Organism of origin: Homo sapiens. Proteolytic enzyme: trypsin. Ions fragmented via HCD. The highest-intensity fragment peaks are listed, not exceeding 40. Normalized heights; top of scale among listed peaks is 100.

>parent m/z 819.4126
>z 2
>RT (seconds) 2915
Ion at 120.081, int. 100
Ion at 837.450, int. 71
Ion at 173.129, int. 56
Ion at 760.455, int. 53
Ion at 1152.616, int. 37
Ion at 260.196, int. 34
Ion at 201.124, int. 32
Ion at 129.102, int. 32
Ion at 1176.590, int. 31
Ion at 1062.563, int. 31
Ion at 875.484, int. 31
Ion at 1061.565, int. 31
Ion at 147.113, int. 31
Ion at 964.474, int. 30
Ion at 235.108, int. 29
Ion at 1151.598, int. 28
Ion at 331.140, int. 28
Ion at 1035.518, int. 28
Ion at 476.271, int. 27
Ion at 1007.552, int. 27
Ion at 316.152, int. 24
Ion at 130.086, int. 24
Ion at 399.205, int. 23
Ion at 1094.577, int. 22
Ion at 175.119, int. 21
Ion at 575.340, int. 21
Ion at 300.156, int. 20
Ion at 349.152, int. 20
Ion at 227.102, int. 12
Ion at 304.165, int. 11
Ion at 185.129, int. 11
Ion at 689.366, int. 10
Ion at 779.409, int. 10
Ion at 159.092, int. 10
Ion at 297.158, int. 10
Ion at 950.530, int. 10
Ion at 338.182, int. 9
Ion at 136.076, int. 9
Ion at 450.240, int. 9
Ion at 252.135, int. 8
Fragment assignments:
y1: 147.113
y2: 260.196
y4: 476.271
y5: 575.340
y7: 760.455
y8: 875.484
y9: 1061.565
y10: 1176.590
b4: 349.152
y1-H2O: 129.102
y1-NH3: 130.086
b4-H2O: 331.140
int SL-CO: 173.129
int SL: 201.124
int FS: 235.108
int SLD: 316.152
F immonium: 120.081
W immonium: 159.092
y9 13C: 1062.563
Peptide call: GGFSLDWDGKVSEIK (99%)
Mods: none; Theoretical neutral mass: 1636.8097 Da; Matched intensity: 61%; Cleavages seen: 9 of 14; Protein match: FAD-dependent oxidoreductase domain-containing protein 1 (FOXRED1, Q96CU9); Observed mass: 1636.811 Da; Residues whose order the peaks leave open: G1-S4, G9-K10, S12-E13